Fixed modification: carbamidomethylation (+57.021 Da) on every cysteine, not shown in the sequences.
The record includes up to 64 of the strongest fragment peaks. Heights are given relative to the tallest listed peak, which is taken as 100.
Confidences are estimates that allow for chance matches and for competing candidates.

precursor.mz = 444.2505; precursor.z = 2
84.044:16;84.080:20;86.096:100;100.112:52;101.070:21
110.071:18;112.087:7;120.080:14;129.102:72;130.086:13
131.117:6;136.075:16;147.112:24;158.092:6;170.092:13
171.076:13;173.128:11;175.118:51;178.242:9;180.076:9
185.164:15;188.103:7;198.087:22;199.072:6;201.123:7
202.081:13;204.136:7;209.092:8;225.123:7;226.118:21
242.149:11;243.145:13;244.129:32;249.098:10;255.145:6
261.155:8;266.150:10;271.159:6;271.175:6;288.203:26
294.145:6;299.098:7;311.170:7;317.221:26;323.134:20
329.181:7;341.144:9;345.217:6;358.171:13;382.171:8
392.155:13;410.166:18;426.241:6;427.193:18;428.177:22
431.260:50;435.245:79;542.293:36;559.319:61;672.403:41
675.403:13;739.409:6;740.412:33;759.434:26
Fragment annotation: {"175.118": "y1", "288.203": "y2", "431.260": "y3", "559.319": "y4", "672.403": "y5", "759.434": "y6", "329.181": "b3", "158.092": "y1-NH3", "271.175": "y2-NH3", "542.293": "y4-NH3", "271.159": "y4-H2O(2+)", "198.087": "b2-H2O", "199.072": "b2-NH3", "311.170": "b3-H2O", "101.070": "a1", "188.103": "a2", "435.245": "precursor-H2O(2+)", "173.128": "SL-CO internal", "201.123": "SL internal", "242.149": "LQ internal", "84.044": "imm(Q-NH3)", "86.096": "imm(L/I)", "112.087": "imm(R-NH3)"}
Peptide: QSLQE(+14.02)LR [good]
Mods: methylation on E5; Elemental formula: C37H66N12O13; Share of listed intensity explained: 48%; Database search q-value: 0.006; Organism: Prevotella intermedia; Observed mass: 886.486 Da; Order taken from the database: none

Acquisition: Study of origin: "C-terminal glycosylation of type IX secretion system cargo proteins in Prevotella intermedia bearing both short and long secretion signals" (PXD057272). Species of origin: Prevotella intermedia ATCC 25611 = DSM 20706. Conditions of this sample: strain: ATCC 25611; medium: brain-heart infusion and tryptic soy broth with hemin, vitamin K and cysteine; time: 24 h growth. Protease used: trypsin. Acquired on Orbitrap Fusion Lumos.